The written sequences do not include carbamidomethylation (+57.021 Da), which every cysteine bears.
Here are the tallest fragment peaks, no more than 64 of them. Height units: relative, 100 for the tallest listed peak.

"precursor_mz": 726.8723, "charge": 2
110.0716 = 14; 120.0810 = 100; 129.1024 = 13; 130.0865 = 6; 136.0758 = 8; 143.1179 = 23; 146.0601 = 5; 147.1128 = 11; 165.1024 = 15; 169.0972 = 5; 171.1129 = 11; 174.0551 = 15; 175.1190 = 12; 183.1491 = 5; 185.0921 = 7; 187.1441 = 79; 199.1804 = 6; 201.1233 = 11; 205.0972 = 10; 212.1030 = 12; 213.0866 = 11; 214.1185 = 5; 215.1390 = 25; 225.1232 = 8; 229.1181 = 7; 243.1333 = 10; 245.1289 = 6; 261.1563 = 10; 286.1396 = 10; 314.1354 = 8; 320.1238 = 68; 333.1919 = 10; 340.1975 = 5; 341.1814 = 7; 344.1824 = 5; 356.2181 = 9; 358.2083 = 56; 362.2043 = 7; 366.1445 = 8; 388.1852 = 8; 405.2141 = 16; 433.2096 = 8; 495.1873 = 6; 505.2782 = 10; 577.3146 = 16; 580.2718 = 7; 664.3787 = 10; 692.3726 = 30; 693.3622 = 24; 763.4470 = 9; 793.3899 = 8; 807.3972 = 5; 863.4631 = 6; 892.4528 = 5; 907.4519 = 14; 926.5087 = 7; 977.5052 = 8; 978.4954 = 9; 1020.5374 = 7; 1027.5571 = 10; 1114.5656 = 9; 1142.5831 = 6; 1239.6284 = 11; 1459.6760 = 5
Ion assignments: 120.0810 = immonium F, 129.1024 = y1-H2O, 130.0865 = y1-NH3, 147.1128 = y1, 205.0972 = b2, 261.1563 = y2, 286.1396 = internal-GDL, 320.1238 = b3, 340.1975 = y3-H2O, 341.1814 = y3-NH3, 358.2083 = y3, 405.2141 = a4, 433.2096 = b4, 505.2782 = y4, 693.3622 = y6, 907.4519 = y8, 1020.5374 = y9
Likeliest peptide: FGDLIDVSTFPNK
Probability: 99%
Matched intensity: 42%
Precursor neutral mass: 1451.730 Da

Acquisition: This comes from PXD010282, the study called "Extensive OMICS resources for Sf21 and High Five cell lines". Species in the dataset: Spodoptera frugiperda and Trichoplusia ni. Sample conditions: strain: Sf21; material: cells; extract: tryptic peptides, high pH reversed-phase prefractionated; method: MaxQuant Andromeda peak list, HCD FTMS. The sample was digested using trypsin. The peak lists were processed by MaxQuant, which moves fragments of known charge to their 1+ m/z.